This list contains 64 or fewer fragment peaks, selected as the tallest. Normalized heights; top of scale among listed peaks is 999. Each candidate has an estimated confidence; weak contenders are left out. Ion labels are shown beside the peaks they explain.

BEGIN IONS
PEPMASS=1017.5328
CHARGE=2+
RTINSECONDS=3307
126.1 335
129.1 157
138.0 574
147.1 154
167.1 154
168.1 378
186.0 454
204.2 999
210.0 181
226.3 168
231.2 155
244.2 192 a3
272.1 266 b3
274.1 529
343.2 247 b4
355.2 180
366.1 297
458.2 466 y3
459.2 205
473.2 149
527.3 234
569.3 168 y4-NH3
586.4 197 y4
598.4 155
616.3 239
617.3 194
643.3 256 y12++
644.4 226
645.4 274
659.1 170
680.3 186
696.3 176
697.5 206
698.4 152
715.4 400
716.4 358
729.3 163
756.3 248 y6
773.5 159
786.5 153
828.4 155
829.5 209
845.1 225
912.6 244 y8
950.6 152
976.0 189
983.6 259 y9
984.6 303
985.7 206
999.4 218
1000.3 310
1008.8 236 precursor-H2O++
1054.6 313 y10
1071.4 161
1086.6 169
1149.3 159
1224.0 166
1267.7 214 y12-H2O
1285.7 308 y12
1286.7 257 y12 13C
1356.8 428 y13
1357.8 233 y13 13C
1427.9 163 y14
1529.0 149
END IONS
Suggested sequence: SLAAYTAACQAAGVAVKPWR, probability 0.99
Molecular formula: C91H144N26O25S | Monoisotopic mass: 2033.0517 Da | Matched intensity: 29% | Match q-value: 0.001 | Source protein: IgGFc-binding protein (FCGBP, Q9Y6R7) | Protein's organism: Homo sapiens | Precursor neutral mass: 2033.051 Da

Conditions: The sample was taken from Homo sapiens. Sample conditions: material: cerebrospinal fluid. The protein sample was treated with trypsin for digestion. Instrument: Orbitrap Fusion Lumos; fragmentation: HCD. The fragment scans are low resolution (about ±0.5 m/z).